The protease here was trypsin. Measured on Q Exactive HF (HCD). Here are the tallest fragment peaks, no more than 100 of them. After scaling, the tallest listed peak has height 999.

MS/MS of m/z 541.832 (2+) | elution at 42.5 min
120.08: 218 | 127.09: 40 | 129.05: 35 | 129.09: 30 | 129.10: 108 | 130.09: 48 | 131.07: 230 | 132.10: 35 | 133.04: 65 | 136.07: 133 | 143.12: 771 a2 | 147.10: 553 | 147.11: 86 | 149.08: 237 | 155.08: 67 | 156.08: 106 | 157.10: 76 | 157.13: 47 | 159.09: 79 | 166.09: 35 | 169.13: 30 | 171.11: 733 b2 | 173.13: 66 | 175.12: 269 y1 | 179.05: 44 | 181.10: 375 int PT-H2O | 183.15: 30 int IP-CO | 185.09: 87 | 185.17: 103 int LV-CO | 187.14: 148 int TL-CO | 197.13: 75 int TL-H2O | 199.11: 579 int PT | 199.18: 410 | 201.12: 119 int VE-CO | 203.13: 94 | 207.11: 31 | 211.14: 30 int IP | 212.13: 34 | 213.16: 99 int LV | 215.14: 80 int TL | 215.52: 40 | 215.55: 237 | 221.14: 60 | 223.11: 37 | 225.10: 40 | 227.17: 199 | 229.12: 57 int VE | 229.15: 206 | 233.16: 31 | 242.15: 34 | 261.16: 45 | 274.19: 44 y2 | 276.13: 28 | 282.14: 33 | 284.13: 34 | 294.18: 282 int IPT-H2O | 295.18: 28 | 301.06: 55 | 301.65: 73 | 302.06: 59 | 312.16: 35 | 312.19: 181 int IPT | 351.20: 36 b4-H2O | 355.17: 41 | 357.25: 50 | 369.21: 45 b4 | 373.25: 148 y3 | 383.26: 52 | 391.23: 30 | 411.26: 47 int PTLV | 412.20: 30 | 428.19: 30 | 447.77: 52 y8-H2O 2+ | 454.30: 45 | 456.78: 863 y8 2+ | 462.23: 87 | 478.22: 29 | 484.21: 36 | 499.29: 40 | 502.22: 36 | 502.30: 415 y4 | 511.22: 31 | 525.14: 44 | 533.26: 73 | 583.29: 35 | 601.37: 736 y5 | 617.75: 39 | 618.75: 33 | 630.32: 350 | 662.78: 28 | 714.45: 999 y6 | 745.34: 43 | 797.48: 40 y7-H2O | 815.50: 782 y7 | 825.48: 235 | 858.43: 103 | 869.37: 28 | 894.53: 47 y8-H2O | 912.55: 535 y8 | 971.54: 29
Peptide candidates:
- GIPTLVEVVR | 99%
Chemical formula: C49H87N13O14
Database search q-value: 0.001
Observed mass: 1081.649 Da